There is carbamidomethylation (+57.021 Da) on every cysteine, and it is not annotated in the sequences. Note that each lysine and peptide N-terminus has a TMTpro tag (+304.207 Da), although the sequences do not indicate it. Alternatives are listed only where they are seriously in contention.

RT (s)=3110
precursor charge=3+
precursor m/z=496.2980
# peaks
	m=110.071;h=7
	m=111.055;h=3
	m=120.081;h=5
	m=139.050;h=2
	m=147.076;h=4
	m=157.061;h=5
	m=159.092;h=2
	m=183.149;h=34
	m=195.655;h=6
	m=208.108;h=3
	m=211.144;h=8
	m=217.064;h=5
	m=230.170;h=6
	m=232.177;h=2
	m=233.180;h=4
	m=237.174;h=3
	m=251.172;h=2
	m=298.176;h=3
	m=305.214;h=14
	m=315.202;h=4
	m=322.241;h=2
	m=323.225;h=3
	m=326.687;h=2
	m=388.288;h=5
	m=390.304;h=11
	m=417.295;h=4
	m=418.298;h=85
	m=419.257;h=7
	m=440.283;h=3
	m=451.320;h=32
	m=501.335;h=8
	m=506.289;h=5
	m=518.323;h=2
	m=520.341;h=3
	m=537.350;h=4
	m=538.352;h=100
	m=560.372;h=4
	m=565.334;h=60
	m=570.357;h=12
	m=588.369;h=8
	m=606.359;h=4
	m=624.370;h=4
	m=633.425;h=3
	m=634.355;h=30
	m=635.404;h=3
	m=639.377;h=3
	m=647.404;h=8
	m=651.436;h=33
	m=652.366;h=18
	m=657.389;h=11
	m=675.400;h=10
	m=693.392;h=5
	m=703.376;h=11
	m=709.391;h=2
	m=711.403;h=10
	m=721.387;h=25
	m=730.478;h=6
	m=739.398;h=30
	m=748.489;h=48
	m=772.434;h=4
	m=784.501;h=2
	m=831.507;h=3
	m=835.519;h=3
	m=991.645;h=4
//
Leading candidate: IM[Oxidation]SSPLSK
Estimated probability: 0.99
Mods: oxidation on M2 | Chemical formula: C53[13C]14H117N11[15N]4O19S | Precursor error: -0.0 ppm | Explained intensity: 77% | Bond coverage: 7 of 7 | Observed mass: 1485.872 Da
Assigned peaks:
ion	m/z
y1+	451.320
y2+	538.352
y3+	651.436
y4+	748.489
y5+	835.519
b1+	418.298
b2+	565.334
b3+	652.366
b4+	739.398
y2-H2O+	520.341
y3-H2O+	633.425
y4-H2O+	730.478
b2-CH4SO+	501.335
b3-CH4SO+	588.369
b3-H2O+	634.355
b4-CH4SO+	675.400
b4-H2O+	721.387
a1+	390.304
a3+	624.370
a4+	711.403
int PL-CO	183.149
int PL	211.144
int SPL	298.176
cleaved tag	305.214

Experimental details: The sample was taken from Rattus norvegicus. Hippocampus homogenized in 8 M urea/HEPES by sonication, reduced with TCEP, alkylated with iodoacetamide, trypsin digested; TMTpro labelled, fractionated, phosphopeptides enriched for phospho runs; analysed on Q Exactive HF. Sample details: material: hippocampus; time: aged (70 weeks old at start); tmt mix: ethanol gavage and water gavage rats; fraction: 13. The peptides result from digestion with trypsin. The experiment used Q Exactive HF as its mass spectrometer.